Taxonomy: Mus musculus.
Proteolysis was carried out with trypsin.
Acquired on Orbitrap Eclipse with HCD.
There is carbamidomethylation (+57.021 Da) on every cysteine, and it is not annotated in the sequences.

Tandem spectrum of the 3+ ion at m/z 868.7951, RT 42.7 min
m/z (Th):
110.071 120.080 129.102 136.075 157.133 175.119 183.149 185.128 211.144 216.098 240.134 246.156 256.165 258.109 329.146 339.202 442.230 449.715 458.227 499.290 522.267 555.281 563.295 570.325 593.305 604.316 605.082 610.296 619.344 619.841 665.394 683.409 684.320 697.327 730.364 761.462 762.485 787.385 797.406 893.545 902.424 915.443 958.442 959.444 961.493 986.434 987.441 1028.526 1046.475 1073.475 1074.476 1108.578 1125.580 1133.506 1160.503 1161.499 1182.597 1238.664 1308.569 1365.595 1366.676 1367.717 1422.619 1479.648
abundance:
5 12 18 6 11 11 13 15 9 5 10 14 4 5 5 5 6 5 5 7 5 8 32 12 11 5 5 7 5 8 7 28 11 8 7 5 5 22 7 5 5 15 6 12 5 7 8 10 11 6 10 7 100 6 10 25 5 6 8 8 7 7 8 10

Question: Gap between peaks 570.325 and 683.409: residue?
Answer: The residue matching the gap of 113.084 is leucine or isoleucine (L/I), residue mass 113.084.

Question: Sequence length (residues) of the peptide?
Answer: 24 residues.

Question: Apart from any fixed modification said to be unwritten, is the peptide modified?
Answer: No, none to report.

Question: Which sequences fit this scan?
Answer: IAAGEKIPLSQEEIPLQGHAFEAR
Assignment confidence: 99%

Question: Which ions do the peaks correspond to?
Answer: 110.071 -> Imm-H, 120.080 -> Imm-F, 157.133 -> a2, 175.119 -> y1, 183.149 -> internal IP-CO, 185.128 -> b2, 211.144 -> internal IP, 216.098 -> internal SQ, 246.156 -> y2, 256.165 -> b3, 258.109 -> internal QE, 329.146 -> internal AAGE, 339.202 -> internal PLQ, 442.230 -> b5, 449.715 -> y8-NH3(2+), 458.227 -> y8(2+), 522.267 -> y4, 555.281 -> internal PLSQE, 563.295 -> y10(2+), 570.325 -> b6, 593.305 -> y5, 619.344 -> b12(2+), 619.841 -> y11(2+), 665.394 -> b7-H2O, 683.409 -> b7, 684.320 -> internal PLSQEE, 730.364 -> y6, 787.385 -> y7, 893.545 -> b9, 915.443 -> y8, 961.493 -> y17(2+), 1028.526 -> y9, 1125.580 -> y10, 1238.664 -> y11, 1367.717 -> y12

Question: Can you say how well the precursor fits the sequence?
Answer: Calculated m/z: 868.7975; error: -2.8 ppm.